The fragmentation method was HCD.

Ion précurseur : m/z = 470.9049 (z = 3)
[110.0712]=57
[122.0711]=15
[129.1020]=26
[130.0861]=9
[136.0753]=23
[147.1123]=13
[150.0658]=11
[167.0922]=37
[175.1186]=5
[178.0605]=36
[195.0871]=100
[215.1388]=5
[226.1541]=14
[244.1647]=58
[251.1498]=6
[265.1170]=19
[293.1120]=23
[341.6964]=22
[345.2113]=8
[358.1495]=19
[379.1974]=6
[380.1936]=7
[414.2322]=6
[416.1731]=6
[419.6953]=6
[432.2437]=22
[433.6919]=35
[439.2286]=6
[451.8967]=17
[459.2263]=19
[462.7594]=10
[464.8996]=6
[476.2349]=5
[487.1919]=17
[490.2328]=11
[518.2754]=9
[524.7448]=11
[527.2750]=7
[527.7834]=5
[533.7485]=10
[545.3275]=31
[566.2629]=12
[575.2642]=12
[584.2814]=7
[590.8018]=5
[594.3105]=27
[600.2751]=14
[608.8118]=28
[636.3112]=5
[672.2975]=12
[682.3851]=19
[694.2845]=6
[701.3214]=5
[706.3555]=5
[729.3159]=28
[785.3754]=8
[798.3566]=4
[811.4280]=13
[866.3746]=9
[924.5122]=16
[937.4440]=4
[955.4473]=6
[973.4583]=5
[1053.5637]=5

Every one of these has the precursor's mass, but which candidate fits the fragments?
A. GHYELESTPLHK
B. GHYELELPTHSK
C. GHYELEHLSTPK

C (GHYELEHLSTPK).

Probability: 0.99
Assigned peaks:
mz,ion
195.09,b2
244.16,y2
110.07,immonium H
167.09,a2
433.69,b7 2+
545.33,y5
608.81,y10 2+
729.32,b6
129.10,y1-H2O
293.11,int YE
136.08,immonium Y
341.70,y6 2+
432.24,y4
265.12,int YE-CO
682.39,y6
358.15,b3
487.19,b4
451.90,y11 3+
924.51,y8
226.15,y2-H2O
600.28,b5
147.11,y1
811.43,y7
575.26,b10-H2O 2+
524.74,b9-H2O 2+
490.23,b8 2+
533.75,b9 2+
462.76,y8 2+
518.28,y9-H2O 2+
130.09,y1-NH3
866.37,b7
345.21,y3
527.28,y9 2+
380.19,int LEH
251.15,int HL
414.23,y4-H2O
464.90,prec-H2O 3+
439.23,int HLST
701.32,a6